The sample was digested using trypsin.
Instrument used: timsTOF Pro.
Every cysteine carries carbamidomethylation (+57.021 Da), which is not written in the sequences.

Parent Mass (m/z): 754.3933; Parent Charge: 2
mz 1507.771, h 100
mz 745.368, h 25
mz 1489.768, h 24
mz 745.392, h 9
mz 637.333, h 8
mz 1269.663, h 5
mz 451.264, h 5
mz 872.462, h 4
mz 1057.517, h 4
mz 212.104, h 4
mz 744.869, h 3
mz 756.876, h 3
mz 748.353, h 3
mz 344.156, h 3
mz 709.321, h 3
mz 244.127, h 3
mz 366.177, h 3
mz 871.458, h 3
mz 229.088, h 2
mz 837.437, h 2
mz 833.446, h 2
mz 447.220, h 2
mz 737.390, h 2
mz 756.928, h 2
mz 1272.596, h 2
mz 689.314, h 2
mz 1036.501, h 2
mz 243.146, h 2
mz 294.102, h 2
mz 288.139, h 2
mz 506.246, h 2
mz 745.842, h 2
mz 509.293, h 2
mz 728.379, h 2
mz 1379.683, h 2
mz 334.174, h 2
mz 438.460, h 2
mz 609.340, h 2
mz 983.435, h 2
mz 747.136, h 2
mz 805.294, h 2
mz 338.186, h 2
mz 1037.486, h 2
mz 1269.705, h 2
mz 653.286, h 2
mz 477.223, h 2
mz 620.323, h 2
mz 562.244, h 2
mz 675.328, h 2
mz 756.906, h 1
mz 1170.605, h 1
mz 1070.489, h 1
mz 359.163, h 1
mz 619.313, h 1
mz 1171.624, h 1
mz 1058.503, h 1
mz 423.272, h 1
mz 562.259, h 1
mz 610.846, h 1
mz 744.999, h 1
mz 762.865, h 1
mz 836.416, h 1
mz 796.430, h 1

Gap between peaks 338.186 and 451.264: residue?
The gap equals 113.078 and corresponds to leucine or isoleucine (L/I), which has a residue mass of 113.084.

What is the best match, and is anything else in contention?
HTVLGEPVLDADNK (99%)

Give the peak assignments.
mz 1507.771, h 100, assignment prec
mz 745.368, h 25, assignment ?
mz 1489.768, h 24, assignment ?
mz 745.392, h 9, assignment prec-H2O 2+
mz 637.333, h 8, assignment b(6)
mz 1269.663, h 5, assignment y(12)
mz 451.264, h 5, assignment b(4)
mz 872.462, h 4, assignment ?
mz 1057.517, h 4, assignment y(10)
mz 212.104, h 4, assignment ?
mz 744.869, h 3, assignment ?
mz 756.876, h 3, assignment ?
mz 748.353, h 3, assignment ?
mz 344.156, h 3, assignment ?
mz 709.321, h 3, assignment ?
mz 244.127, h 3, assignment y(2)-NH3
mz 366.177, h 3, assignment ?
mz 871.458, h 3, assignment y(8)
mz 229.088, h 2, assignment ?
mz 837.437, h 2, assignment ?
mz 833.446, h 2, assignment b(8)
mz 447.220, h 2, assignment y(4)
mz 737.390, h 2, assignment ?
mz 756.928, h 2, assignment ?
mz 1272.596, h 2, assignment ?
mz 689.314, h 2, assignment ?
mz 1036.501, h 2, assignment ?
mz 243.146, h 2, assignment y(2)-H2O
mz 294.102, h 2, assignment ?
mz 288.139, h 2, assignment ?
mz 506.246, h 2, assignment ?
mz 745.842, h 2, assignment ?
mz 509.293, h 2, assignment ?
mz 728.379, h 2, assignment ?
mz 1379.683, h 2, assignment ?
mz 334.174, h 2, assignment ?
mz 438.460, h 2, assignment ?
mz 609.340, h 2, assignment ?
mz 983.435, h 2, assignment ?
mz 747.136, h 2, assignment ?
mz 805.294, h 2, assignment ?
mz 338.186, h 2, assignment b(3)
mz 1037.486, h 2, assignment ?
mz 1269.705, h 2, assignment ?
mz 653.286, h 2, assignment ?
mz 477.223, h 2, assignment ?
mz 620.323, h 2, assignment ?
mz 562.244, h 2, assignment y(5)
mz 675.328, h 2, assignment y(6)
mz 756.906, h 1, assignment ?
mz 1170.605, h 1, assignment y(11)
mz 1070.489, h 1, assignment ?
mz 359.163, h 1, assignment y(3)-NH3
mz 619.313, h 1, assignment b(6)-H2O
mz 1171.624, h 1, assignment ?
mz 1058.503, h 1, assignment ?
mz 423.272, h 1, assignment a(4)
mz 562.259, h 1, assignment ?
mz 610.846, h 1, assignment ?
mz 744.999, h 1, assignment ?
mz 762.865, h 1, assignment ?
mz 836.416, h 1, assignment ?
mz 796.430, h 1, assignment ?

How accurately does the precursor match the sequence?
Compared with the calculated m/z (754.3912), the error amounts to +2.8 ppm.

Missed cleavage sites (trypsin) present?
No missed cleavages.

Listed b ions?
b3, b4, b6 and b8.

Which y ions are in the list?
y4, y5, y6, y8, y10, y11 and y12.